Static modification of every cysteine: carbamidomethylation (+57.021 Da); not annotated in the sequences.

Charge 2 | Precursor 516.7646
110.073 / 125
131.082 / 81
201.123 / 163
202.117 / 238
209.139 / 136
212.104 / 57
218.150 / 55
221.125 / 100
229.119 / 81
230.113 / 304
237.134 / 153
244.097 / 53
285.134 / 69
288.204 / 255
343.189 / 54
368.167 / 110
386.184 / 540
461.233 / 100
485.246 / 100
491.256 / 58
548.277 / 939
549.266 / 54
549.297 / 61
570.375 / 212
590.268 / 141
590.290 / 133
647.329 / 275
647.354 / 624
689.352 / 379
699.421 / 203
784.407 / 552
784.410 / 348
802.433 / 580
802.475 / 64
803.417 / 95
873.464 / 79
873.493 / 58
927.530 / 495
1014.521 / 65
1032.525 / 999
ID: TFHVGGTASR, 0.90
Modified residues: none; Calculated monoisotopic mass: 1031.5148 Da; Mass error: -0.2 ppm; Cleavages seen: 4 of 9; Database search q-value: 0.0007; Source protein: Bifunctional DNA-directed RNA polymerase subunit beta-beta' (rpoBC, O25806); Residues: 2299-2308
Marked peaks:
491.256,y_5+
548.277,y_6+
647.354,y_7+
784.407,y_8+
386.184,b_3+
485.246,b_4+
368.167,b_3-H2O+
221.125,a_2+
1032.525,precursor+
212.104,int GTA-H2O
230.113,int GTA
110.073,immonium H

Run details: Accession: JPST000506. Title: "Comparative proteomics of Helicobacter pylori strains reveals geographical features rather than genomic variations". Sample conditions: organism: Helicobacter pylori. Protease for the digest: trypsin.